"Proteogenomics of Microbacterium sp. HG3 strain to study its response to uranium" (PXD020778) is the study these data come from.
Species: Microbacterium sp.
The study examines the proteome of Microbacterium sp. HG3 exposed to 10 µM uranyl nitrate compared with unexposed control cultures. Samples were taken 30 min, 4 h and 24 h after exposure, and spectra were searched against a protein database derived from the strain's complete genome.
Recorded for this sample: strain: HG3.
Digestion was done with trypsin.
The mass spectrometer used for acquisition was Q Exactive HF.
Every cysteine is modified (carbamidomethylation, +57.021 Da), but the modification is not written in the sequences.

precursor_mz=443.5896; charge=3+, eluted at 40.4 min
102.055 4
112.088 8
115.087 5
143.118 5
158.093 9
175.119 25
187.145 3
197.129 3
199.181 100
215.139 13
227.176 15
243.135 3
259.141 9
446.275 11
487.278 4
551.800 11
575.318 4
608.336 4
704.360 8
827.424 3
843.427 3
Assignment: LIELREEGLTR
Chance of being right: 0.99
PTMs: none; Calculated mass: 1327.7460 Da; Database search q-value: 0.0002; Neutral mass: 1327.747 Da; Order not fixed by the main ion series: L4-R5, G8-T10
Peak identities:
immonium E 102.055
immonium R-NH3 112.088
y1-NH3 158.093
y1 175.119
LT-CO internal 187.145
LT-H2O internal 197.129
a2 199.181
LT internal 215.139
b2 227.176
IE internal 243.135
y2-NH3 259.141
y4 446.275
y8 2+ 487.278
y9 2+ 551.800
y5 575.318
y10 2+ 608.336
y6 704.360